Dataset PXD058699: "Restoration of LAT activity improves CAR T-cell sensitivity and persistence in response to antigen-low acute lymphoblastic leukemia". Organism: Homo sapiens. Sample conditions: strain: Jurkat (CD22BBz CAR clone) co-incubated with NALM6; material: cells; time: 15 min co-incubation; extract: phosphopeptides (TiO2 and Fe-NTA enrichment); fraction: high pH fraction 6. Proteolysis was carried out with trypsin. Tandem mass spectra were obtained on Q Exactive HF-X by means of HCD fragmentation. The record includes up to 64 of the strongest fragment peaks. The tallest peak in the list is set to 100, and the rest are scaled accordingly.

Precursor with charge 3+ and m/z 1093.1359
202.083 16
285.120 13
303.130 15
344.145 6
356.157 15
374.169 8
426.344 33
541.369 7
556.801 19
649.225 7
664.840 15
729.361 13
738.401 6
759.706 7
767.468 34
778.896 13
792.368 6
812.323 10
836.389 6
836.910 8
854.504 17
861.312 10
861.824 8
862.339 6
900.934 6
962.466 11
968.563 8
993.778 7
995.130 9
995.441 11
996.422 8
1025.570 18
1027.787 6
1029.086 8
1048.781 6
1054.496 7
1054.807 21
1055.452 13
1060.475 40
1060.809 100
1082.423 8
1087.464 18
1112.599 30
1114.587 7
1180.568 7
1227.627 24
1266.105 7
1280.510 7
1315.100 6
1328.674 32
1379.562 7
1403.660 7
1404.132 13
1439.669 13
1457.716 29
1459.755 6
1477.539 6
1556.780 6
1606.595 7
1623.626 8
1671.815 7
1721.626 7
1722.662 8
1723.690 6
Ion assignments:
y3	426.344
y4	541.369
y6	767.468
y7	854.504
y9	1025.570
y10	1112.599
y10²⁺	556.801
y11	1227.627
y12	1328.674
y12²⁺	664.840
y13	1457.716
y13²⁺	729.361
y14	1556.780
y14²⁺	778.896
y15	1671.815
y16²⁺	900.934
y23²⁺	1315.100
b2	202.083
b3	303.130
b4	374.169
b6	649.225
b13	1477.539
b14	1606.595
b15	1721.626
b15²⁺	861.312
y23-H3PO4²⁺	1266.105
b3-H2O	285.120
b4-H2O	356.157
b12-H3PO4	1280.510
b13-H3PO4	1379.562
b15-H3PO4	1623.626
b15-H3PO4²⁺	812.323
parent-H3PO4³⁺	1060.475
parent-NH3³⁺	1087.464
internal-VED	344.145
parent-H3PO4³⁺ isotope	1060.809
Proposed sequence: SNTAC[Carbamidomethyl]DGDK[Label:2H(4)]ES[Phospho]EVEDVETDSGNSPEDLR[Label:13C(6)]K[Label:2H(4)] [secure]
Mass error: +1.9 ppm | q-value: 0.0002 | Precursor neutral mass: 3276.386 Da | Residues the ladder does not order: S1-N2, C5-D6, G7-V13, G21-N22, P24-E25, L27-K29